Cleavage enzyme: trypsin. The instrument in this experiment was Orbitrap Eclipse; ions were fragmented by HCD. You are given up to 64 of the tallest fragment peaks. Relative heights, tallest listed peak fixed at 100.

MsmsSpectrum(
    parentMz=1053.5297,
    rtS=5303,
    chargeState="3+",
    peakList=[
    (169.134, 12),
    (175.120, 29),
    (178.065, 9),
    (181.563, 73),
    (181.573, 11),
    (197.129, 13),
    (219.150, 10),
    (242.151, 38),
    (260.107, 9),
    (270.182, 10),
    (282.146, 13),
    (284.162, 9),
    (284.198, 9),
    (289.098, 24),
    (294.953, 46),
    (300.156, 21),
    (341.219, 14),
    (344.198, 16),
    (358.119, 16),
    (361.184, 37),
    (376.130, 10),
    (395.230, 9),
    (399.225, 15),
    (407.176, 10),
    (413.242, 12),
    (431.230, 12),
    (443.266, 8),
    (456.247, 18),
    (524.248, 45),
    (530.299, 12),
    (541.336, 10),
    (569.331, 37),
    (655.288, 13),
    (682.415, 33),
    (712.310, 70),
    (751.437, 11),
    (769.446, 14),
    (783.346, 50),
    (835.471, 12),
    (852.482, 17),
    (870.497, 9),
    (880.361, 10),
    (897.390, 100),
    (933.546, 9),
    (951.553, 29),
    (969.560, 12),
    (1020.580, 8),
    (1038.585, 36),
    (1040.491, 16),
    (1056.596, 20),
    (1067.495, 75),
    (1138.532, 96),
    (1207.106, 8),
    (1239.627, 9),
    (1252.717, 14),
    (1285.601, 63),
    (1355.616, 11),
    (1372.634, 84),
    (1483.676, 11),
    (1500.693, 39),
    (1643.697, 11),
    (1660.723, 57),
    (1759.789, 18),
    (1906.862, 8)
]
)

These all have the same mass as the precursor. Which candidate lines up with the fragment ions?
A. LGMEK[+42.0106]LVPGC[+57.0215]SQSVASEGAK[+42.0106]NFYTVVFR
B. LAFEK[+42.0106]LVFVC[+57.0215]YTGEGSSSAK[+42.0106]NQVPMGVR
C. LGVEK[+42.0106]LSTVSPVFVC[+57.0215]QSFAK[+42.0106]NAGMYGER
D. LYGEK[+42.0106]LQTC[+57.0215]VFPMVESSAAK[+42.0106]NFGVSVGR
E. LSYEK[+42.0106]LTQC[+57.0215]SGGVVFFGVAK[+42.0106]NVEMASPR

Answer C: LGVEK[+42.0106]LSTVSPVFVC[+57.0215]QSFAK[+42.0106]NAGMYGER. b and y ion matches: 1 for A, 1 for B, 24 for C, 2 for D and 1 for E.

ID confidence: 90%
Peak assignments: [(169.134, "internal-PV-28"), (175.120, "y1"), (197.129, "internal-PV"), (242.151, "internal-AK[+42.0106]"), (260.107, "internal-VC[+57.0215]"), (270.182, "b3"), (282.146, "internal-EK[+42.0106]-18"), (284.162, "internal-VSP"), (284.198, "internal-K[+42.0106]L"), (289.098, "internal-C[+57.0215]Q"), (300.156, "internal-EK[+42.0106]"), (344.198, "internal-PVF"), (358.119, "internal-C[+57.0215]QS-18"), (361.184, "y3"), (376.130, "internal-C[+57.0215]QS"), (395.230, "internal-EK[+42.0106]L-18"), (399.225, "b4"), (407.176, "internal-FVC[+57.0215]"), (413.242, "internal-EK[+42.0106]L"), (431.230, "internal-SPVF"), (443.266, "internal-PVFV"), (456.247, "internal-GVEK[+42.0106]"), (524.248, "y4"), (541.336, "a5"), (569.331, "b5"), (655.288, "y5"), (682.415, "b6"), (712.310, "y6"), (751.437, "b7-18"), (769.446, "b7"), (783.346, "y7"), (852.482, "b8-18"), (870.497, "b8"), (880.361, "y8-17"), (897.390, "y8"), (951.553, "b9-18"), (969.560, "b9"), (1038.585, "b10-18"), (1056.596, "b10"), (1067.495, "y9"), (1138.532, "y10"), (1252.717, "b12"), (1285.601, "y11"), (1355.616, "y12-17"), (1372.634, "y12"), (1483.676, "y13-17"), (1500.693, "y13"), (1643.697, "y14-17"), (1660.723, "y14"), (1759.789, "y15"), (1906.862, "y16")]